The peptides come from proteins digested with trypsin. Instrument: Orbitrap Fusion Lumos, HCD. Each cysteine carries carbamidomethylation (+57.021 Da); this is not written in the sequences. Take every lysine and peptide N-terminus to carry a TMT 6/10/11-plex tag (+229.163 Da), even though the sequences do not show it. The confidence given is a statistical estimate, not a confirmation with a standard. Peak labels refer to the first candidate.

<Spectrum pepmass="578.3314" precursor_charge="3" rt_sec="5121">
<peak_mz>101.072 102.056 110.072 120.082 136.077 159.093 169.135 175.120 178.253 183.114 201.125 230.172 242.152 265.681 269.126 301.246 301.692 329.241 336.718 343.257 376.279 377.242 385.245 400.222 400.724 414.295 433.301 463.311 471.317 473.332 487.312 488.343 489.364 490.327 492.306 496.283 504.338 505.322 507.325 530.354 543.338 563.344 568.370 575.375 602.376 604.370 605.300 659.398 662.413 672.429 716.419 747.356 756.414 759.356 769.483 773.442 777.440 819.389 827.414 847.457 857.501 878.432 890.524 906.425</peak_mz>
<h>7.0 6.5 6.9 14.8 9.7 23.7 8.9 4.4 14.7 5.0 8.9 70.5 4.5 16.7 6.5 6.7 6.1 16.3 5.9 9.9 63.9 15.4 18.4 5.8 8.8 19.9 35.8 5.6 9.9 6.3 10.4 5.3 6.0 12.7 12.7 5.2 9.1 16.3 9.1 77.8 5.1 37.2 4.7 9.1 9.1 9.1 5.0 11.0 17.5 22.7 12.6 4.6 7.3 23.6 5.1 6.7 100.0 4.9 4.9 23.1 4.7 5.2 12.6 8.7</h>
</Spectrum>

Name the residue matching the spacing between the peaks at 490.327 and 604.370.
The gap is 114.043, which matches asparagine (N), residue mass 114.043.

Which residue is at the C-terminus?
Residue: lysine (K).

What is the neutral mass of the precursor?
(m/z − 1.00728) × 3 = 1731.972 Da.

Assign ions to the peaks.
101.07 Q immonium, 102.06 E immonium, 120.08 F immonium, 230.17 tag ion, 269.13 int(NGP), 301.69 y3 2+, 376.28 y1, 377.24 b1, 487.31 y2-H2O, 490.33 b2, 505.32 y2, 602.38 y3, 604.37 b3, 659.40 y4, 756.41 y5-NH3, 773.44 y5, 847.46 b5

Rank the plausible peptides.
FLNQDINGPEK (confidence 99%)

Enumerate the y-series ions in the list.
y1, y2, y3, y4 and y5.

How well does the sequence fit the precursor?
Theory gives m/z 578.3260; the error is then +9.4 ppm.

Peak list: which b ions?
b1, b2, b3 and b5.

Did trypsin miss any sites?
No.